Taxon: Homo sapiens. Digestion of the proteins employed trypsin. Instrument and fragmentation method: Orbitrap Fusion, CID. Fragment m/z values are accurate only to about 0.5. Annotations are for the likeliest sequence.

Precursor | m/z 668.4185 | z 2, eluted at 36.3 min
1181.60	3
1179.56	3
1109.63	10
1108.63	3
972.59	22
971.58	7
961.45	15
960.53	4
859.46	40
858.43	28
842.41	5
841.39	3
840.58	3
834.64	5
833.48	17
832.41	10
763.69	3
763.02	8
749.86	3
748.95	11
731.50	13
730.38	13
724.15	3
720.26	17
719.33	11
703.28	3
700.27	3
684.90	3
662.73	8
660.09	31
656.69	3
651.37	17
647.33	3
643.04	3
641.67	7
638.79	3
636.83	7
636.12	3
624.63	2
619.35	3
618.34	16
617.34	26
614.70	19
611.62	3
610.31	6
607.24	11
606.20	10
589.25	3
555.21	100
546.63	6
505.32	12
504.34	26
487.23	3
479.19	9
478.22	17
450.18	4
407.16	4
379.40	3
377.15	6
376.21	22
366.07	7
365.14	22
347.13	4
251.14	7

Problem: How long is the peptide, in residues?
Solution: Peptide length = 9 residues.

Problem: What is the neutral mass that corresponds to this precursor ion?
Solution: The expression (m/z − 1.00728) × 2 evaluates to 1334.822 Da.

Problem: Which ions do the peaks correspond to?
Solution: 376.21 y1; 504.34 y2; 617.34 y3; 730.38 y4; 858.43 y5; 971.58 y6; 1108.63 y7; 555.21 y7 2+; 365.14 b3; 478.22 b4; 606.20 b5; 719.33 b6; 832.41 b7; 960.53 b8; 487.23 y2-NH3; 841.39 y5-NH3; 347.13 b3-H2O; 589.25 b5-NH3; 450.18 a4; 366.07 b3 M+1; 377.15 y1 M+1

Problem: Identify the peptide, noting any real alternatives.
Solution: VQHIQLLQK[+229.1629] - 99%